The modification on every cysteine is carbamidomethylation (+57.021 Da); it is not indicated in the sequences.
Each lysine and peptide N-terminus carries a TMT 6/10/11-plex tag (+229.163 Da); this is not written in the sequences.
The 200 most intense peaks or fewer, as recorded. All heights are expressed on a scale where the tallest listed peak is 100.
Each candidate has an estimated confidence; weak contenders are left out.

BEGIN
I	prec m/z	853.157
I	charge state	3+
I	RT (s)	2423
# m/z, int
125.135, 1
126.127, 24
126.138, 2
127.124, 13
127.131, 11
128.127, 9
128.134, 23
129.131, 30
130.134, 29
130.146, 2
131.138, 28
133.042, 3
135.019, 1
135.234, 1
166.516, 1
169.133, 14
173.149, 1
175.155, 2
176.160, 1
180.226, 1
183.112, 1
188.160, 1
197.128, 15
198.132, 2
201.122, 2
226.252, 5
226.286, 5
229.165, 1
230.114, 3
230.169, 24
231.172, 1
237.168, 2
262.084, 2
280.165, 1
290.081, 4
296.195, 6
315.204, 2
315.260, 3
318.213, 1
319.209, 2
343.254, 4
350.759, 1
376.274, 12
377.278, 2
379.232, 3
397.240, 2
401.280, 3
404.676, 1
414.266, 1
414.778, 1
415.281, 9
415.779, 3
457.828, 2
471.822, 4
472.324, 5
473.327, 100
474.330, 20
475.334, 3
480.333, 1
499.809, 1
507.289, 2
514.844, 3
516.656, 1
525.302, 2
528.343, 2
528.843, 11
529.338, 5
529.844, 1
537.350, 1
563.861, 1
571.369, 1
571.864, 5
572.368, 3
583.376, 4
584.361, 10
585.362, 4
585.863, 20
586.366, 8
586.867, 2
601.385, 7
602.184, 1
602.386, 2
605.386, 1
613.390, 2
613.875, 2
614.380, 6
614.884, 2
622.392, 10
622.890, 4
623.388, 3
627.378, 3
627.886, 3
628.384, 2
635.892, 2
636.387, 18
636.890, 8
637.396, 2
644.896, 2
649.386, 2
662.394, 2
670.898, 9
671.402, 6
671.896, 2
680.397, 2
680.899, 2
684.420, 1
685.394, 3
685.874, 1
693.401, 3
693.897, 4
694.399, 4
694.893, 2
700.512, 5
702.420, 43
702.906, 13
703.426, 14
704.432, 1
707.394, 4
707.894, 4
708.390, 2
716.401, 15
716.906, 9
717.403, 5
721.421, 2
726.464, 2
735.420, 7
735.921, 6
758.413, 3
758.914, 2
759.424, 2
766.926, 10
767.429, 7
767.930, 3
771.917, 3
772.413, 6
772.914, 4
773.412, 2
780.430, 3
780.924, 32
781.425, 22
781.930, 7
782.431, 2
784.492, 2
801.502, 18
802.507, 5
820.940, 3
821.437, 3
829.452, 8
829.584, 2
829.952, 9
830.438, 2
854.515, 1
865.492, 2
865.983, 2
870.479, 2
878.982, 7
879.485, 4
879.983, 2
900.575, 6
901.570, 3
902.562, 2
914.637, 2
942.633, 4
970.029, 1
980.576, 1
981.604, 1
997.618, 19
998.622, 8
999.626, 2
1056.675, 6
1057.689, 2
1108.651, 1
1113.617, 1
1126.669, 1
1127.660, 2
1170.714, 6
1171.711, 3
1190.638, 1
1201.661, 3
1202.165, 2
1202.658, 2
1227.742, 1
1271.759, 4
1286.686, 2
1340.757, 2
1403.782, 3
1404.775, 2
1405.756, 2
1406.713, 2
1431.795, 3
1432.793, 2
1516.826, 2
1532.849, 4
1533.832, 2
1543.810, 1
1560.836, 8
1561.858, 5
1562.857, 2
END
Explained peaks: 376.274 y1 +K | 473.327 y2 +P | 237.168 y2²⁺ | 601.385 y3 +Q | 801.502 y5 +VT | 900.575 y6 +V | 997.618 y7 +P | 1126.669 y8 +E | 1286.686 y9 +C | 343.254 b1 +I | 700.512 b2 +K | 350.759 b2²⁺ | 415.281 b3²⁺ +E | 942.633 b4 +L | 471.822 b4²⁺ | 1056.675 b5 +N | 528.843 b5²⁺ | 1170.714 b6 +N | 585.863 b6²⁺ | 1271.759 b7 +T | 636.387 b7²⁺ | 1431.795 b8 +C | 716.401 b8²⁺ | 1560.836 b9 +E | 780.924 b9²⁺ | 829.452 b10²⁺ +P | 878.982 b11²⁺ +V | 583.376 y3-H2O | 584.361 y3-NH3 | 684.420 y4-H2O | 1108.651 y8-H2O | 627.378 b7-H2O²⁺ | 707.394 b8-H2O²⁺ | 707.894 b8-NH3²⁺ | 1543.810 b9-NH3 | 771.917 b9-H2O²⁺ | 772.413 b9-NH3²⁺ | 820.940 b10-NH3²⁺ | 870.479 b11-NH3²⁺ | 970.029 b13-H2O²⁺ | 315.260 a1 | 914.637 a4 | 1532.849 a9 | 169.133 int PV-CO | 183.112 int VT-H2O | 197.128 int PV | 201.122 int VT | 230.114 int TQ | 262.084 int TC | 290.081 int CE | 296.195 int PVV | 397.240 int PVVT | 525.302 int PVVTQ | 133.042 immonium C(cam) | 230.169 cleaved tag | 126.127 reporter ion | 127.124 reporter ion | 127.131 reporter ion | 128.127 reporter ion | 128.134 reporter ion | 129.131 reporter ion | 130.134 reporter ion | 130.146 reporter ion | 131.138 reporter ion | 198.132 int PV isotope | 231.172 cleaved tag isotope | 377.278 y1 isotope | 415.779 b3²⁺ isotope | 474.330 y2 isotope | 475.334 y2 2nd isotope | 585.362 y3-NH3 isotope | 586.366 b6²⁺ isotope | 586.867 b6²⁺ 2nd isotope | 602.386 y3 isotope | 636.890 b7²⁺ isotope | 637.396 b7²⁺ 2nd isotope | 708.390 b8-NH3²⁺ isotope | 716.906 b8²⁺ isotope | 717.403 b8²⁺ 2nd isotope | 772.914 b9-NH3²⁺ isotope | 773.412 b9-NH3²⁺ 2nd isotope | 781.425 b9²⁺ isotope | 781.930 b9²⁺ 2nd isotope | 782.431 b9²⁺ 3rd isotope | 802.507 y5 isotope | 821.437 b10-NH3²⁺ isotope | 829.952 b10²⁺ isotope | 879.485 b11²⁺ isotope | 879.983 b11²⁺ 2nd isotope | 998.622 y7 isotope | 999.626 y7 2nd isotope | 1171.711 b6 isotope | 1432.793 b8 isotope
Potential peptides:
1. IKELNNTCEPVVTQPK - almost certain, 99%
Modified residues: only the fixed ones
Matched intensity: 71%
Cleavages seen: 14 of 15
Precursor neutral mass: 2556.449 Da
Order not fixed by the main ion series: V12-T13

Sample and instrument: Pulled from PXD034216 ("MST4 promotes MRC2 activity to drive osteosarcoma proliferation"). Biological source: Homo sapiens. Sample details: strain: SaOS-2; material: osteosarcoma cells; tmt mix: MST4 overexpression and empty vector control, three replicates each. The peptides come from proteins digested with trypsin. The fragmentation method was HCD, and the measurements were made on Orbitrap Fusion.